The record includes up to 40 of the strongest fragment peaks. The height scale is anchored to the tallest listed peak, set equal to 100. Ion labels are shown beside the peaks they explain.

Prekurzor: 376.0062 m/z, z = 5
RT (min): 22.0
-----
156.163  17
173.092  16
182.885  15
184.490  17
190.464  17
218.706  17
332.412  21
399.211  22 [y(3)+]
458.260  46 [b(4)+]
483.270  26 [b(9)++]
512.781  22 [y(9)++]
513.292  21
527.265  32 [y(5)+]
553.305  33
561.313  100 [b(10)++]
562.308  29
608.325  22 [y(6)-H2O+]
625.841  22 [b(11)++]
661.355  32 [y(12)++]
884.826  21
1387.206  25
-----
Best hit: KLESPAQ[+0.9840]PLRQ[+0.9840]VGAHSR
P(correct): 0.95
PTMs: deamidation on Q7 and deamidation on Q11; Molecular formula: C80H134N26O26; Theoretical neutral mass: 1874.9963 Da; Mass error: -0.9 ppm; Backbone bonds with an ion: 8 of 16; Precursor neutral mass: 1874.995 Da

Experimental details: The sample derives from Ferrimicrobium acidiphilum DSM 19497. The sample: strain: DSM 19497; material: cells. The protease used was trypsin. Setup: Orbitrap Fusion, HCD.